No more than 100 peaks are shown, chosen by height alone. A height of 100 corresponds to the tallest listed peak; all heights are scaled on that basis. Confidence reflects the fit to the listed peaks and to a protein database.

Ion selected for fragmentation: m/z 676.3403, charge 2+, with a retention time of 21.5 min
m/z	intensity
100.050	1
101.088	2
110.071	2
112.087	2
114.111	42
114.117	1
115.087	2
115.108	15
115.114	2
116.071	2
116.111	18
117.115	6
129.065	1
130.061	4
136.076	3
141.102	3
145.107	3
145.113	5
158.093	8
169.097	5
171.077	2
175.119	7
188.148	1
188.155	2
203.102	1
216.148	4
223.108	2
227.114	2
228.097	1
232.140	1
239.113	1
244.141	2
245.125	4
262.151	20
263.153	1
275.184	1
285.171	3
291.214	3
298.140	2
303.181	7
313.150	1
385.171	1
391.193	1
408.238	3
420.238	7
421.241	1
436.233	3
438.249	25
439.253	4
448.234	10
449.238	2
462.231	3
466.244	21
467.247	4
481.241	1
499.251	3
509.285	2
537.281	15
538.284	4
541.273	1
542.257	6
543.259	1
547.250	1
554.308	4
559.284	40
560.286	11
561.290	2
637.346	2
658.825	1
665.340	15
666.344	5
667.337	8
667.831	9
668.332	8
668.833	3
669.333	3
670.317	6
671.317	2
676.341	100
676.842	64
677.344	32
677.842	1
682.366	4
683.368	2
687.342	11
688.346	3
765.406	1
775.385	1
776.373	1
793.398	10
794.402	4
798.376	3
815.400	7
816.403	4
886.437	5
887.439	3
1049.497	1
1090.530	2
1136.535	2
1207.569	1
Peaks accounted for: y1 = 175.12 | y2 = 262.15 | y3 = 391.19 | y4 = 462.23 | y5 = 559.28 | y6 = 687.34 | y7 = 815.40 | y8 = 886.44 | y9 = 1049.50 | y10 = 1136.54 | b1 = 216.15 | b2 = 303.18 | b3 = 466.24 | b4 = 537.28 | b5 = 665.34 | b6 = 793.40 | b9 = 1090.53 | y1-17 = 158.09 | y2-18 = 244.14 | y2-17 = 245.13 | y5-18 = 541.27 | y5-17 = 542.26 | y6-17 = 670.32 | y7-17 = 798.38 | b2-18 = 285.17 | b3-18 = 448.23 | b6-18 = 775.39 | b6-17 = 776.37 | a2 = 275.18 | a3 = 438.25 | a4 = 509.29 | a5 = 637.35 | a6 = 765.41 | prec-18^2 = 667.34 | prec-17^2 = 667.83 | prec^2 = 676.34 | internal PA-28 = 141.10 | internal PA = 169.10 | internal PAE = 298.14 | internal PAES = 385.17 | imm R-17 = 112.09 | imm Y = 136.08 | tag reporter = 114.11 | tag reporter = 114.12 | tag reporter = 115.11 | tag reporter = 115.11 | tag reporter = 116.11 | tag reporter = 117.12 | y2 M+1 = 263.15 | a3 M+1 = 439.25 | b3-18 M+1 = 449.24 | b3 M+1 = 467.25 | b4 M+1 = 538.28 | y5-17 M+1 = 543.26 | y5 M+1 = 560.29 | y5 M+2 = 561.29 | b5 M+1 = 666.34 | prec-17^2 M+1 = 668.33 | prec-17^2 M+2 = 668.83 | prec-17^2 M+3 = 669.33 | y6-17 M+1 = 671.32 | prec^2 M+1 = 676.84 | prec^2 M+2 = 677.34 | prec^2 M+3 = 677.84 | y6 M+1 = 688.35 | b6 M+1 = 794.40 | y7 M+1 = 816.40 | y8 M+1 = 887.44
Candidate: [+144.1021]-ASYAQQPAESR
Probability: 99%
Molecular formula: C54[13C]3H90N17[15N]O20
Calculated monoisotopic mass: 1350.6650 Da
Error: +0.8 ppm
Intensity explained: 90%
Species: Homo sapiens
Precursor neutral mass: 1350.666 Da
Order not fixed by the main ion series: none

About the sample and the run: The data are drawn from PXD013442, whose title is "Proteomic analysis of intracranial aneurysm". Organism(s): Homo sapiens. Sample conditions: material: brain vessel tissue; groups in itraq mix: control and three intracranial aneurysm subgroups (pooled). enzyme=trypsin. Peptides were fragmented with HCD and the spectra were recorded on LTQ Orbitrap.